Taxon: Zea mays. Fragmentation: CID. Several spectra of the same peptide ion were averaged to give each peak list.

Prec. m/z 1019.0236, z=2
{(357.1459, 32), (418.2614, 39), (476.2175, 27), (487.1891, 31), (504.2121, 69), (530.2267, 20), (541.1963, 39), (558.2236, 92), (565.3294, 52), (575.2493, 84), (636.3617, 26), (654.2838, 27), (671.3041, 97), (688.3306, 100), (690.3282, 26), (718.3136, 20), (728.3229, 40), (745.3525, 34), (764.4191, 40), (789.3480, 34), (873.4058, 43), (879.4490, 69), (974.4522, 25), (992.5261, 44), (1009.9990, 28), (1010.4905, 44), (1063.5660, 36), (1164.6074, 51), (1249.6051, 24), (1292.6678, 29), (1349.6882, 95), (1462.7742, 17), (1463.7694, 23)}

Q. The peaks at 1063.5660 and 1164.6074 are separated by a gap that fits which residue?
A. The interval measures 101.0414 and matches threonine (T), residue mass 101.0477.

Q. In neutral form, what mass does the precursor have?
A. Using (m/z − 1.00728) × 2, the mass is 2036.033 Da.

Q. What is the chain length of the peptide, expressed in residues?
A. 21 residues long.

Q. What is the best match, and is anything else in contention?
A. NGANFALGGATALDQAFLASK
Confidence: very high

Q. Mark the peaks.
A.
  688.3306 b7
  671.3041 b7-NH3
  1349.6882 y14
  558.2236 b6-NH3
  575.2493 b6
  879.4490 y8
  504.2121 b5
  565.3294 y5
  1164.6074 y11
  1010.4905 precursor-NH3++
  992.5261 y9
  873.4058 b10
  764.4191 y7
  728.3229 b8-NH3
  418.2614 y4
  1063.5660 y10
  745.3525 b8
  357.1459 b4
  487.1891 b5-NH3
  1292.6678 y13
  1009.9990 precursor-H2O++
  476.2175 a5
  636.3617 y6
  974.4522 b11
  1463.7694 y15 13C
  1462.7742 y15

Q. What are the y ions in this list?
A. y4, y5, y6, y7, y8, y9, y10, y11, y13, y14 and y15.

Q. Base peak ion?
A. m/z 688.3306 corresponds to b7, i.e. the first 7 residues (NGANFAL), charge 1+.

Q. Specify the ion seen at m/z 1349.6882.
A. m/z 1349.6882 represents y14, namely the last 14 residues (GGATALDQAFLASK), charge 1+.

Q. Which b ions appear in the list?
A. b4, b5, b6, b7, b8, b10 and b11.